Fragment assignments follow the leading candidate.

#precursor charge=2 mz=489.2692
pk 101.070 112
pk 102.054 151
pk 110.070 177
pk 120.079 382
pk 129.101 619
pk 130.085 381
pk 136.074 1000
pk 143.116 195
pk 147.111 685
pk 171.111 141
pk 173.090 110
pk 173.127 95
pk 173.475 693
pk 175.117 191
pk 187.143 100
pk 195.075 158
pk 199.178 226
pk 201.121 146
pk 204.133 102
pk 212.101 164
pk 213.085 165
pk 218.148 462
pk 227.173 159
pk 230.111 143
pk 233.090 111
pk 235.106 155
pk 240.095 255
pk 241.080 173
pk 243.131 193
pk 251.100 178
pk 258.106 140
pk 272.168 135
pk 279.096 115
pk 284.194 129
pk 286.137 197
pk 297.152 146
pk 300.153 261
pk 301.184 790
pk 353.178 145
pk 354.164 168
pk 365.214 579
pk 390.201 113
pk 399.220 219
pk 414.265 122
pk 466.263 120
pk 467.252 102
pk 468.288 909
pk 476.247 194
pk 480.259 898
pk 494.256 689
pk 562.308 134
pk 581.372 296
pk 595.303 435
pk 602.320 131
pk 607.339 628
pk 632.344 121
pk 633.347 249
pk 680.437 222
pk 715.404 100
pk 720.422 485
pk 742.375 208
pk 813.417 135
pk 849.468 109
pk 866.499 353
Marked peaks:
- y1, 147.111
- y2, 218.148
- y3, 365.214
- y4, 494.256
- y5, 607.339
- y6, 720.422
- y7, 849.468
- b2, 258.106
- y1-H2O, 129.101
- y1-NH3, 130.085
- y2-NH3, 201.121
- y4-H2O, 476.247
- b2-H2O, 240.095
- b2-NH3, 241.080
- b3-H2O, 353.178
- b3-NH3, 354.164
- b4-H2O, 466.263
- b5-H2O, 595.303
- b6-H2O, 742.375
- a1, 101.070
- a2, 230.111
- precursor-H2O^2, 480.259
- internal LL-CO, 199.178
- internal LL, 227.173
- internal EL, 243.131
- internal LEF, 390.201
- immonium E, 102.054
- immonium F, 120.079
Assignment: QELLEFAK
Chance of being right: 0.99
Modified residues: none; Backbone bonds with an ion: 7 of 7; From protein: N-acetyltaurine hydrolase (ROHU_002133, A0A498NZP2); Position in protein: 239-246; Precursor neutral mass: 976.524 Da; Order not fixed by the main ion series: none

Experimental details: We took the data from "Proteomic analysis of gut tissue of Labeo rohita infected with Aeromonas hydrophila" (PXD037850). Species sampled: Labeo rohita. Sample conditions: material: intestine tissue; treatment: vehicle (PBS injection); time: 48 hours post infection. Proteins were digested with trypsin. Acquired on Orbitrap Fusion with HCD.